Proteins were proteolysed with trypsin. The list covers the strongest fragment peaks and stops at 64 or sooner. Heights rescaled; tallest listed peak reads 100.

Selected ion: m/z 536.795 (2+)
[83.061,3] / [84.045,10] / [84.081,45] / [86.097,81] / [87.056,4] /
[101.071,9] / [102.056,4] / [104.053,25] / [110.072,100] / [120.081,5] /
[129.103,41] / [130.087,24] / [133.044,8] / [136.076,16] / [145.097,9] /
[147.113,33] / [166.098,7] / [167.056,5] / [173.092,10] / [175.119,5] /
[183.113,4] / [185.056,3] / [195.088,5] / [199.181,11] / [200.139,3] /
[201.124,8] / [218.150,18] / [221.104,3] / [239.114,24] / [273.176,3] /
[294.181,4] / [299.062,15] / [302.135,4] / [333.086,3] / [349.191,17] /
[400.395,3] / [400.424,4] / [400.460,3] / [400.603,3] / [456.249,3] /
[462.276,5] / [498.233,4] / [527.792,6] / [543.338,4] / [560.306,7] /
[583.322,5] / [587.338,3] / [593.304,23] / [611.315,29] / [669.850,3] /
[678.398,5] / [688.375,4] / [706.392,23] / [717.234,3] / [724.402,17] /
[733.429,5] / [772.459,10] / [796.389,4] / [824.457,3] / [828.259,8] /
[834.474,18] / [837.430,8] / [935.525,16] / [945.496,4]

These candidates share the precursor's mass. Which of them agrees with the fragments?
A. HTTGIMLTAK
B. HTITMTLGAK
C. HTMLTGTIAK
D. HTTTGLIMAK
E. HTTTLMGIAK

D: HTTTGLIMAK. The b and y ions that match come to 6 for A, 5 for B, 5 for C, 11 for D and 6 for E.

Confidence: 0.98
Fragment assignments:
- immonium K-NH3, 84.08
- immonium L/I, 86.10
- immonium M, 104.05
- immonium H, 110.07
- y(1)-H2O, 129.10
- y(1)-NH3, 130.09
- y(1), 147.11
- y(2)-H2O, 200.14
- y(2)-NH3, 201.12
- y(2), 218.15
- b(2)-H2O, 221.10
- b(2), 239.11
- y(3), 349.19
- y(4), 462.28
- b(5), 498.23
- precursor-H2O++, 527.79
- a(6), 583.32
- b(6)-H2O, 593.30
- b(6), 611.32
- b(7)-H2O, 706.39
- b(7), 724.40
- y(7), 733.43
- y(8), 834.47
- b(8)-H2O, 837.43
- y(9), 935.53